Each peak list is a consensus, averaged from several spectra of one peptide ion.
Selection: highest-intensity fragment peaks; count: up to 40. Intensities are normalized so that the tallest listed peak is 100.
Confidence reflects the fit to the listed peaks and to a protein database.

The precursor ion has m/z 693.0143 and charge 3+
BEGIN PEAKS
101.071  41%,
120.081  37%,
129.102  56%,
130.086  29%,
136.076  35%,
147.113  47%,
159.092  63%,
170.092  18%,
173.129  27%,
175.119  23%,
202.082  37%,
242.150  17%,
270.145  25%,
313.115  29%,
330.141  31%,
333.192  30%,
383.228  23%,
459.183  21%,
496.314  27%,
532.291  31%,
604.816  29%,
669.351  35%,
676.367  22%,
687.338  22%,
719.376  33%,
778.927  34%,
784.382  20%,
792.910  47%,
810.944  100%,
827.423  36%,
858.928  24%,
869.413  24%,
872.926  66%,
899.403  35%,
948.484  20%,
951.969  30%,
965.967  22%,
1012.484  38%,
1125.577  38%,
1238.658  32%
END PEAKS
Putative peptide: RQPTEQELRDALFC[Carbamidomethyl]WK (0.90)
Molecular formula: C91H141N27O27S
Intensity explained: 42%
Assignments: 147.113 (y1) | 333.192 (y2) | 604.816 (y9 2+) | 869.413 (b7) | 719.376 (b12 2+) | 792.910 (b13 2+) | 872.926 (b14 2+) | 965.967 (b15 2+) | 129.102 (y1-H2O) | 130.086 (y1-NH3) | 951.969 (y15-H2O 2+) | 687.338 (prec-NH3 3+) | 101.071 (imm. Q) | 120.081 (imm. F) | 159.092 (imm. W)

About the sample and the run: The origin of the sample is Escherichia coli. Fragmentation was carried out by HCD.